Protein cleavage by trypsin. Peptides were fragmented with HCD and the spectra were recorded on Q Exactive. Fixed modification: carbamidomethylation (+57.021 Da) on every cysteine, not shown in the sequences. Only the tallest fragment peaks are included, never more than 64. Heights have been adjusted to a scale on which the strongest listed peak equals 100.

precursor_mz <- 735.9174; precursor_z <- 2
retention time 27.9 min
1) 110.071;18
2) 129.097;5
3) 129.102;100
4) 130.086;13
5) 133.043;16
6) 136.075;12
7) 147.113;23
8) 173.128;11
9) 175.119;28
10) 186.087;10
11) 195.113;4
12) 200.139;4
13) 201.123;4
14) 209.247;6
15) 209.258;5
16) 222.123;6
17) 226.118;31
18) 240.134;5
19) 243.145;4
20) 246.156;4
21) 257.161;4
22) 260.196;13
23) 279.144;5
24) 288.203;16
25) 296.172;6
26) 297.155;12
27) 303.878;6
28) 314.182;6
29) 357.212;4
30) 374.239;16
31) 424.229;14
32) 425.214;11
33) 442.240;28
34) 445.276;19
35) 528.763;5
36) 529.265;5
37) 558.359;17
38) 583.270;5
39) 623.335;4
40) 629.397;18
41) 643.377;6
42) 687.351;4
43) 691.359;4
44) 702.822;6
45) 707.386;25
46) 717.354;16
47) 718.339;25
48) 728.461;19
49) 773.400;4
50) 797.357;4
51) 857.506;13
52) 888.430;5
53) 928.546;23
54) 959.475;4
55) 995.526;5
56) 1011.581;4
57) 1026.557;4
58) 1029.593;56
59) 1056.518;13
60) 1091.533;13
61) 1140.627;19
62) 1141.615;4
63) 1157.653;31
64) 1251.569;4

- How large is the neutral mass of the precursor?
  Applying (m/z − 1.00728) × 2 yields 1469.820 Da.

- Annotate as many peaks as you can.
  147.113 y1 +K; 260.196 y2 +L; 374.239 y3 +N; 445.276 y4 +A; 558.359 y5 +L; 629.397 y6 +A; 728.461 y7 +V; 857.506 y8 +E; 928.546 y9 +A; 1029.593 y10 +T; 1157.653 y11 +Q; 643.377 y12 2+ +K; 186.087 b2 +AN; 314.182 b3 +K; 442.240 b4 +Q; 1026.557 b10; 129.102 y1-H2O; 130.086 y1-NH3; 357.212 y3-NH3; 1011.581 y10-H2O; 1140.627 y11-NH3; 296.172 b3-H2O; 297.155 b3-NH3; 424.229 b4-H2O; 425.214 b4-NH3; 243.145 int NK; 257.161 int KQ

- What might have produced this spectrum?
  ANKQTAEVALANLK
Probability correct: 0.99